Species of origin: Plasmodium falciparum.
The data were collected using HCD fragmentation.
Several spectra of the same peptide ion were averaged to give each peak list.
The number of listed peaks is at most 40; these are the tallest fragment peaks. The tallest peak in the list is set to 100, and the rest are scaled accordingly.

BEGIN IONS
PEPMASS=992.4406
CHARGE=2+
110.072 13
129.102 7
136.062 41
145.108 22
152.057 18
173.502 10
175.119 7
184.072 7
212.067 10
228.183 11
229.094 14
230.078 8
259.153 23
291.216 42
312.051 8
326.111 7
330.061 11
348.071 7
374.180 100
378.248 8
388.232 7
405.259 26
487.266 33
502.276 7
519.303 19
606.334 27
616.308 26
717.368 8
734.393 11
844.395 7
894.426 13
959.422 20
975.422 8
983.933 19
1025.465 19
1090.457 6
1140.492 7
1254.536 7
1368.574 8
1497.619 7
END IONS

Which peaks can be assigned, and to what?
y1 +K(itraq4): 291.216
y2 +N: 405.259
y3 +N: 519.303
y4 +S: 606.334
y5 +Q: 734.393
y6 +C(cam): 894.426
y7 +M: 1025.465
y8 +D: 1140.492
y9 +N: 1254.536
y10 +N: 1368.574
y11 +E: 1497.619
b1 +(itraq4)-N: 259.153
b2 +D: 374.180
b3 +I: 487.266
b4 +E: 616.308
b6 +NN: 844.395
b7 +D: 959.422
b8 +M: 1090.457
y2-NH3: 388.232
y3-NH3: 502.276
y5-NH3: 717.368
p-NH3^2: 983.933
int(NN): 229.094
int(ND): 230.078
intact tag: 145.108

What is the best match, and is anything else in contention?
(itraq4)-NDIENNDMC(cam)QSNNK(itraq4) (firm, 99%)

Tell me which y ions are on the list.
y1, y2, y3, y4, y5, y6, y7, y8, y9, y10 and y11.